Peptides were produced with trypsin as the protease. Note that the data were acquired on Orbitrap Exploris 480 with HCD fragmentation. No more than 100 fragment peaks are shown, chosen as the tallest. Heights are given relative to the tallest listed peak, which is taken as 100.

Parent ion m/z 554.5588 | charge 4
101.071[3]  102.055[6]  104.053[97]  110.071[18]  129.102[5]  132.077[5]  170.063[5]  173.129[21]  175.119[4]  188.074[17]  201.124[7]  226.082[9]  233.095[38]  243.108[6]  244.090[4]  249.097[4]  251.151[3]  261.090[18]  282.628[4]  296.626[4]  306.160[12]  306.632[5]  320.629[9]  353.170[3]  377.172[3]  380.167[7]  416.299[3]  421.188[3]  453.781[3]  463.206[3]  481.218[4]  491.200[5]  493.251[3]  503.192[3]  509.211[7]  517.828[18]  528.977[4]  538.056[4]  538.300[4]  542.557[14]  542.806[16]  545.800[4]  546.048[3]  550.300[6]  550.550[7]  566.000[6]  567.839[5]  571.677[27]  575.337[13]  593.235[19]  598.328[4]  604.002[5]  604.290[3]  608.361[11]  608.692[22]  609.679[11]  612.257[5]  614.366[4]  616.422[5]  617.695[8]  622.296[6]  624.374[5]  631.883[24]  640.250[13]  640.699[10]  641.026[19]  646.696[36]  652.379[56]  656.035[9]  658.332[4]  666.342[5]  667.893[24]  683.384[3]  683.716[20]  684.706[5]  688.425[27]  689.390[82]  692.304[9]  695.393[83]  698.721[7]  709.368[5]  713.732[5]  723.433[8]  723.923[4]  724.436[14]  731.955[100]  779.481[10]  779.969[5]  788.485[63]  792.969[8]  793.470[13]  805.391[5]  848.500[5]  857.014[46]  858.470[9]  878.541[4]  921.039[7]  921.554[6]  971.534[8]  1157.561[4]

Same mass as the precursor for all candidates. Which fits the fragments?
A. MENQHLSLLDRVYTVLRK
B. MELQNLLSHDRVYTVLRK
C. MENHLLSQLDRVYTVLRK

Pick A, MENQHLSLLDRVYTVLRK.

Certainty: 99%
Peak annotations: 416.30 y3, 616.42 y5, 779.48 y6, 878.54 y7, 517.83 y8²⁺, 575.34 y9²⁺, 631.88 y10²⁺, 688.43 y11²⁺, 788.49 y13²⁺, 857.01 y14²⁺, 571.68 y14³⁺, 921.04 y15²⁺, 614.37 y15³⁺, 652.38 y16³⁺, 695.39 y17³⁺, 261.09 b2, 503.19 b4, 640.25 b5, 320.63 b5²⁺, 377.17 b6²⁺, 129.10 y1-H2O, 723.43 y12-NH3²⁺, 779.97 y13-NH3²⁺, 848.50 y14-NH3²⁺, 233.10 a2, 612.26 a5, 550.30 precursor-NH3⁴⁺, 243.11 int NQ, 251.15 int HL, 380.17 int NQH, 493.25 int NQHL, 509.21 int ENQH, 101.07 imm(Q), 102.06 imm(E), 104.05 imm(M), 110.07 imm(H), 550.55 precursor-NH3⁴⁺ isotope
Probably mixed in: SLMQRLELVGDDMR/3 at m/z 554.95, with 175.12 y1, 201.12 b2, 306.16 y2, 421.19 y3, 593.24 y5, 692.30 y6, 805.39 y7, 971.53 b8